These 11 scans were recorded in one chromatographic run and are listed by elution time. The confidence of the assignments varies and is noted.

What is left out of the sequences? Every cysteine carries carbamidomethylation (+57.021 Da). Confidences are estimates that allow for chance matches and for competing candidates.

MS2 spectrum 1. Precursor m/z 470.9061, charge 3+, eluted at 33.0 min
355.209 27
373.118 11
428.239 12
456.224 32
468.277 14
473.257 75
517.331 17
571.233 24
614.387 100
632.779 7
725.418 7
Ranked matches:
1. KFS[+79.9663]QPEPSAVLK - 90%
Molecular formula: C61H100N15O21P
Bonds covered: 3 of 11
Residues the ladder does not order: K1-Q4, P5-E6, S8-K12
Peak labels: 473.257 b4-H3PO4; 517.331 y5; 571.233 b4; 614.387 y6; 725.418 y7-H2O

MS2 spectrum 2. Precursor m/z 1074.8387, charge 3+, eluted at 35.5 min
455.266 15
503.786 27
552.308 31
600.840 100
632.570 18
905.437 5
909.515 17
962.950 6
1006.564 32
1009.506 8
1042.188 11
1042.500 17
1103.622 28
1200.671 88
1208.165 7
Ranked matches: unassigned

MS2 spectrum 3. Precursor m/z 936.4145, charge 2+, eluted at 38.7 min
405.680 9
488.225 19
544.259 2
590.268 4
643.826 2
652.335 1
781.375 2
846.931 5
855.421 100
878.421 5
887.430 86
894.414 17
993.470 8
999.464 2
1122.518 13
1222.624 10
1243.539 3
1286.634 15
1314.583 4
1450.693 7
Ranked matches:
1. [+42.0106]-S[+79.9663]YGRPPPDVEGM[+15.9949]TSLK - 90%
Molecular formula: C77H123N20O30PS
Bonds covered: 3 of 15
Residues the ladder does not order: S1-R4, P5-V9, G11-K16
Peak labels: 488.225 b4-H3PO4; 590.268 b11-H3PO4^2; 643.826 y12^2; 652.335 y6; 781.375 y7; 887.430 p-H3PO4^2; 894.414 b8-H3PO4; 993.470 b9-H3PO4; 1122.518 b10-H3PO4; 1222.624 y12-CH4SO; 1286.634 y12

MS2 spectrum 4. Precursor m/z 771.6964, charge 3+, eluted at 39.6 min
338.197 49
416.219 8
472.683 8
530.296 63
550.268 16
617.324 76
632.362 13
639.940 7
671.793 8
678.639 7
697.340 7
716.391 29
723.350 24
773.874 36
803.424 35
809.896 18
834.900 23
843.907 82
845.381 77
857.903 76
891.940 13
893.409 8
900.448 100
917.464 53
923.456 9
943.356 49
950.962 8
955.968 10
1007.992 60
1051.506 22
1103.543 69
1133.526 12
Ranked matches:
1. LSSQIS[+79.9663]AGEEKWNSVSPASAGK - 99%
Molecular formula: C95H154N27O38P
Bonds covered: 8 of 21
Residues the ladder does not order: L1-Q4, I5-A7, G8-K11, P17-K22
Peak labels: 416.219 b4; 530.296 y6; 617.324 y7; 716.391 y8; 773.874 y15^2; 803.424 y9; 843.907 y17-H3PO4^2; 891.940 b17-H3PO4^2; 900.448 y10-NH3; 917.464 y10; 1007.992 y20-H3PO4^2; 1051.506 y21-H3PO4^2; 1103.543 y11

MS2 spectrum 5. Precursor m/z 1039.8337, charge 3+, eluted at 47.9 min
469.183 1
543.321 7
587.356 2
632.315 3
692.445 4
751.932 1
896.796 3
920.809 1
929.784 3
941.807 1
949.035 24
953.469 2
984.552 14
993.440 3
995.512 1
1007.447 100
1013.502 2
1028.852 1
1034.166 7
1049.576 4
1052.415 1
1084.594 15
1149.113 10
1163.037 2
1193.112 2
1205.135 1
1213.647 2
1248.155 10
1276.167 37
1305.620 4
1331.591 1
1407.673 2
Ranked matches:
1. EMAHGS[+79.9663]QEAEAPGAVAGAAEVPREPPILPR - 60%
Peak labels: 469.183 b4; 587.356 y10^2; 692.445 y6; 949.035 y19^2; 984.552 y20^2; 1034.166 p-NH3^3; 1052.415 b10-H3PO4; 1084.594 y22^2; 1149.113 y23^2; 1276.167 y26-H3PO4^2

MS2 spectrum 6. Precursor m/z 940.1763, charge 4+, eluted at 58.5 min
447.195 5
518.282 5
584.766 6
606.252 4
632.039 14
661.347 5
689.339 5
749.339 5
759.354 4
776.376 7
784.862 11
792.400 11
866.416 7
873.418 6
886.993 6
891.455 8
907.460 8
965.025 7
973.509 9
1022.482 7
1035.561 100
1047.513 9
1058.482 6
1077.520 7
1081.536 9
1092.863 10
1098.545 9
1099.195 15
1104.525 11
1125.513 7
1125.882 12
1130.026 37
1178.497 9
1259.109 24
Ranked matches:
1. EAPS[+79.9663]PLMIHSPQMSQFQSLTHQS[+79.9663]PPQQNVQPK - 30%
2. EAPSPLMIHS[+79.9663]PQMSQFQSLTHQS[+79.9663]PPQQNVQPK - 20%
Peak labels (top candidate): 518.282 y9^2; 784.862 y13^2; 973.509 y17-H3PO4^2; 1022.482 y17^2; 1035.561 y9; 1077.520 y18-H2O^2; 1130.026 y19^2; 1259.109 y22-H3PO4^2

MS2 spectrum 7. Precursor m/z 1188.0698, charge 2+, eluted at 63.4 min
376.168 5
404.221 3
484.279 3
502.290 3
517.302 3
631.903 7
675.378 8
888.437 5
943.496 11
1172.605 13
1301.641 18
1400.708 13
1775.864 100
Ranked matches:
1. STVLTPMFVETQAS[+79.9663]QGTLQTR - 80%
2. STVLTPMFVET[+79.9663]QASQGTLQTR - 5%
Peak labels (top candidate): 376.168 internal PMF; 404.221 y3; 484.279 b5-H2O; 502.290 b5; 517.302 y4; 675.378 y6; 888.437 y16-H3PO4^2; 943.496 y9-H3PO4; 1172.605 y11-H3PO4; 1301.641 y12-H3PO4; 1400.708 y13-H3PO4; 1775.864 y16-H3PO4

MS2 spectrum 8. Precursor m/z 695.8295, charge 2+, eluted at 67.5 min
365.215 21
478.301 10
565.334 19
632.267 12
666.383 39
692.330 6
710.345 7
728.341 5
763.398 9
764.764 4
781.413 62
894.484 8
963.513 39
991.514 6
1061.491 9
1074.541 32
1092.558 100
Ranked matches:
1. SLES[+79.9663]LDTSLFAK - 99%
Molecular formula: C58H96N13O24P
Bonds covered: 7 of 11
Residues the ladder does not order: S1-E3, F10-K12
Peak labels: 365.215 y3; 478.301 y4; 565.334 y5; 666.383 y6; 728.341 b7-H3PO4; 763.398 y7-H2O; 781.413 y7; 894.484 y8; 963.513 y9-H3PO4; 1061.491 y9; 1092.558 y10-H3PO4

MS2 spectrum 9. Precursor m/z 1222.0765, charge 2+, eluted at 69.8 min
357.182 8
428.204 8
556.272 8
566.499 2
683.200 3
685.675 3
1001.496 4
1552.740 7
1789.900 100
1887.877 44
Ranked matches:
1. LNEAQPSTIATSMRDS[+79.9663]LIDSLT - 10%
2. LNEAQPSTIATS[+79.9663]MRDSLIDSLT - 10%
3. LNEAQPSTIATSMRDSLIDS[+79.9663]LT - 10%
4. LNEAQPSTIATSMRDSLIDSLT[+79.9663] - 5%
Peak labels (top candidate): 357.182 b3; 556.272 b5; 1789.900 y17-H3PO4; 1887.877 y17

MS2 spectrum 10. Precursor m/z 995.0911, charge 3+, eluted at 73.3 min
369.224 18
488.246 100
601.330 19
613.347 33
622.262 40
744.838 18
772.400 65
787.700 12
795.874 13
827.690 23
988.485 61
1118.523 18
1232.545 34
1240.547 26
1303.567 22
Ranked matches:
1. LLDLSDSTSVAS[+79.9663]FPS[+79.9663]ADETDGNLPESR - 5%
2. LLDLS[+79.9663]DSTSVAS[+79.9663]FPSADETDGNLPESR - 5%
3. LLDLSDSTS[+79.9663]VAS[+79.9663]FPSADETDGNLPESR - 5%
4. LLDLSDS[+79.9663]TSVAS[+79.9663]FPSADETDGNLPESR - 5%
Peak labels (top candidate): 488.246 y4; 601.330 y5; 772.400 y7; 988.485 y9; 1232.545 y11; 1303.567 y12

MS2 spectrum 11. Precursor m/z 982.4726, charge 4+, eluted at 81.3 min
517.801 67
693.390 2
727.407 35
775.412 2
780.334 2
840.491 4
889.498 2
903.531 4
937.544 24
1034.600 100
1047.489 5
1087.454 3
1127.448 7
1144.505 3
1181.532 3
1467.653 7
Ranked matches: unidentified

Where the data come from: Taxon: Homo sapiens. Sample conditions: strain: HL-60; material: acute myeloid leukaemia cell line cells; health: acute myeloid leukaemia; treatment: cytarabine; dose: 2 µM; time: 6 h; extract: phosphopeptide enrichment (TiO2). Protease for the digest: trypsin. The measurements were made on Q Exactive.